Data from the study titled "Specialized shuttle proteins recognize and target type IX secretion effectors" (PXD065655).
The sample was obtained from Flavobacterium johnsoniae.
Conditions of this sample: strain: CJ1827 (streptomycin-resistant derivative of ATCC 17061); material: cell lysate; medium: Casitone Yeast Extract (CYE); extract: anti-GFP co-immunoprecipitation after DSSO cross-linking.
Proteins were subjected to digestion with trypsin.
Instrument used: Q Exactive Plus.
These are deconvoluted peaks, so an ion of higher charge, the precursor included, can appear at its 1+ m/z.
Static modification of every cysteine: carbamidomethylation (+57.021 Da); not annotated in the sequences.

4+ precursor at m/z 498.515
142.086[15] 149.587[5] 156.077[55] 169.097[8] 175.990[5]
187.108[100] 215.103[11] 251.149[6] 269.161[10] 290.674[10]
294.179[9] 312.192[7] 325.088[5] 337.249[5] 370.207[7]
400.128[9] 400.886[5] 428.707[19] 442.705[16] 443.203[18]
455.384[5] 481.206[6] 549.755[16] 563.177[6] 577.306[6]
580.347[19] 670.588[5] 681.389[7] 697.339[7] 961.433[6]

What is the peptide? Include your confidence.
DVVSHEFFHIVTPLTIH
Probability correct: 99%
Other possibilities: -

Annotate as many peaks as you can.
156.077 (y1), 269.161 (y2), 370.207 (y3), 580.347 (y5), 290.674 (y5++), 681.389 (y6), 215.103 (b2), 961.433 (b8), 549.755 (b9++), 251.149 (y2-H2O), 697.339 (b12-H2O++), 187.108 (a2), 294.179 (int(TPL-H2O)), 312.192 (int(TPL))

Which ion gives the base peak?
The ion observed at m/z 187.108 is a2. It represents the first 2 residues (DV), charge 1+, minus CO.